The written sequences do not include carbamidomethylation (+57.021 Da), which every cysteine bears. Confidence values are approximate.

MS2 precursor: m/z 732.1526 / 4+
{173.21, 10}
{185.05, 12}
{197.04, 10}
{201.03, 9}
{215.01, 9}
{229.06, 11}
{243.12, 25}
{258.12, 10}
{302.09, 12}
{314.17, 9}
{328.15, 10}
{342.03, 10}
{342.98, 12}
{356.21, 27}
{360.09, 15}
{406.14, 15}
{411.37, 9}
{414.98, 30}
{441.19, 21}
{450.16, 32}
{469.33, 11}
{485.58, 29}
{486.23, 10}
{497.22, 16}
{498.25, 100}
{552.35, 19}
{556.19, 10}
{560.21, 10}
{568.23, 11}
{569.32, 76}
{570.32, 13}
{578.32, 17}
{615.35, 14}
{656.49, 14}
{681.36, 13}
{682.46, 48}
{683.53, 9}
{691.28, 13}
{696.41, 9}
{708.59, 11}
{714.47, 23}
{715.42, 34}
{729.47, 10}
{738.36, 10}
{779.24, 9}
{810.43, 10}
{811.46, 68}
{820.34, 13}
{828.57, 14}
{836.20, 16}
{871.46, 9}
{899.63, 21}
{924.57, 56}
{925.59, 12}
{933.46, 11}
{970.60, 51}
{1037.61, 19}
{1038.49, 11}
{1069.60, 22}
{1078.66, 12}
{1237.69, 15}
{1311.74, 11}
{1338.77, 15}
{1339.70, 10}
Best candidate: VGAGAPVYLAAVLEYLTAEILELAGNAAR[Label:13C(6)15N(4)] - 99%
Elemental formula: C127[13C]6H215N29[15N]4O40
Monoisotopic mass: 2924.5887 Da
Precursor mass error: -2.5 ppm
Matched intensity: 59%
Backbone bonds with an ion: 18 of 28
Precursor neutral mass: 2924.581 Da
Residues whose order the peaks leave open: V1-A5, P6-V7, L13-E14, Y15-L16, A18-E19, N26-A28
Peak labels:
y1: 185.05
b5: 356.21
y4: 441.19
y5: 498.25
b7: 552.35
y6: 569.32
y6 iso1: 570.32
b14^2+: 656.49
y7: 682.46
y7 iso1: 683.53
b8: 715.42
b9-H2O: 810.43
y8: 811.46
b9: 828.57
b17-H2O^2+: 836.20
b18-H2O^2+ or a10: 871.46
b10: 899.63
y9: 924.57
y9 iso1: 925.59
b11: 970.60
y10: 1037.61
y10 iso1: 1038.49
b12: 1069.60
y12: 1237.69
b14: 1311.74
y13: 1338.77
y13 iso1: 1339.70

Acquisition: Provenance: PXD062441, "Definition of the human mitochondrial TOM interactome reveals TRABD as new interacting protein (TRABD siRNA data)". The sample derives from Homo sapiens. Recorded for this sample: strain: HEK293 Flp-In T-REx; material: whole cell lysate; medium: SILAC DMEM high glucose with 10% dialyzed FBS; time: 72 h after siRNA transfection; silac mix: TRABD siRNA versus non-targeting siRNA. For digestion, trypsin was used. Tandem mass spectra were obtained on Orbitrap Ascend by means of HCD fragmentation. Fragment m/z values are accurate only to about 0.5.